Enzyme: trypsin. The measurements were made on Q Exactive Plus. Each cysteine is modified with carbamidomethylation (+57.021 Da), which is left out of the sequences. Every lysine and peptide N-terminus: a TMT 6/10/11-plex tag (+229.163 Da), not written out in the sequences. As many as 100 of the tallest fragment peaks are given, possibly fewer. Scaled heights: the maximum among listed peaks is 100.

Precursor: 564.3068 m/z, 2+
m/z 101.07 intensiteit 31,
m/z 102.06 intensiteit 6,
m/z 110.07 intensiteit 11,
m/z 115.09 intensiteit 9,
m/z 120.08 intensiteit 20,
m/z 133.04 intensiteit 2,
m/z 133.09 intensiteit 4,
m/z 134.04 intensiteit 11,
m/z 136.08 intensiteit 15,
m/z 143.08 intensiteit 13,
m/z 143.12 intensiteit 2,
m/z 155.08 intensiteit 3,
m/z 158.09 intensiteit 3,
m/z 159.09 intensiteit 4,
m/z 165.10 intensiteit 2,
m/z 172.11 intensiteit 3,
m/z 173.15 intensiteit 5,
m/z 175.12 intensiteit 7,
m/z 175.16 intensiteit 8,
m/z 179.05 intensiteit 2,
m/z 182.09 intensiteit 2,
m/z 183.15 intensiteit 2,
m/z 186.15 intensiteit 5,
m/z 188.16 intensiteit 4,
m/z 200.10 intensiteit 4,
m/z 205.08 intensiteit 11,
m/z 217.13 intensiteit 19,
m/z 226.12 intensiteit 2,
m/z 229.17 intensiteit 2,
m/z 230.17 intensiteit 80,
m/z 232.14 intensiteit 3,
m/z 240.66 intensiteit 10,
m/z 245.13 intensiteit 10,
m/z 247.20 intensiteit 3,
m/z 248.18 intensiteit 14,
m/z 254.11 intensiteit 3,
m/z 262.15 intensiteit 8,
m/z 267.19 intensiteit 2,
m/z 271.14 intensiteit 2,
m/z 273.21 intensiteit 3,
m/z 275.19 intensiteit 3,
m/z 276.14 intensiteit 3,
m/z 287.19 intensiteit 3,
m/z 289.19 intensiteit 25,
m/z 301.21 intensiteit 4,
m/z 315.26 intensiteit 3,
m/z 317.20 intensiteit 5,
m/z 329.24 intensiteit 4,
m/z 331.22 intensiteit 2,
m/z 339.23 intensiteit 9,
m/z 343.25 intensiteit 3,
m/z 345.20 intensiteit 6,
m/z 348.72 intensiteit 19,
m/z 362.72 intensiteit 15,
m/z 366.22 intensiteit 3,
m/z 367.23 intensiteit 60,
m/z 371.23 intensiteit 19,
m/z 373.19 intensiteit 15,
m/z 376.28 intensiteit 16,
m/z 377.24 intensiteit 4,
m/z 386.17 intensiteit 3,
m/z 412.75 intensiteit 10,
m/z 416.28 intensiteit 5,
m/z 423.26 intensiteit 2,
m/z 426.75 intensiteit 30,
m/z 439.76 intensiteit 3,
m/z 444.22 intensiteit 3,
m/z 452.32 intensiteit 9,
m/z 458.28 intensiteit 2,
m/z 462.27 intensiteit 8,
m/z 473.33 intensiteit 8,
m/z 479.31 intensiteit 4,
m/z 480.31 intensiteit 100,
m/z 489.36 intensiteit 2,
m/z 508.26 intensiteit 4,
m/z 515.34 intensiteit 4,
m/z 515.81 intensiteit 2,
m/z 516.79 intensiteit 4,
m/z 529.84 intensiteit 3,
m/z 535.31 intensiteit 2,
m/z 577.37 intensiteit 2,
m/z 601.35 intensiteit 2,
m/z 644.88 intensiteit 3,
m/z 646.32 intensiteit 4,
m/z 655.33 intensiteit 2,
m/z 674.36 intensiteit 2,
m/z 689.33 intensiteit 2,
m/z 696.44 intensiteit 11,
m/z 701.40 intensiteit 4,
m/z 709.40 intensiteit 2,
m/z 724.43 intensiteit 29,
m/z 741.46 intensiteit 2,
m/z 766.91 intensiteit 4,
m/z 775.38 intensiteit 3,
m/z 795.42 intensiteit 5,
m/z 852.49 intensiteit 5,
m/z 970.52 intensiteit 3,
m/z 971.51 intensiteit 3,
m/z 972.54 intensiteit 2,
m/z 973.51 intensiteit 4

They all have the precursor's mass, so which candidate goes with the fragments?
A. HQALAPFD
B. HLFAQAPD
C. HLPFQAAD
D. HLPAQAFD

C, peptide HLPFQAAD.

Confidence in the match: almost certain
Fragment matches:
- 134.04: y1
- 205.08: y2
- 367.23: b1
- 480.31: b2
- 577.37: b3
- 724.43: b4
- 362.72: b4 2+
- 852.49: b5
- 426.75: b5 2+
- 462.27: b6 2+
- 386.17: y4-H2O
- 339.23: a1
- 452.32: a2
- 696.44: a4
- 271.14: int QAA
- 373.19: int PFQ
- 444.22: int PFQA
- 101.07: immonium Q
- 110.07: immonium H
- 120.08: immonium F
- 230.17: cleaved tag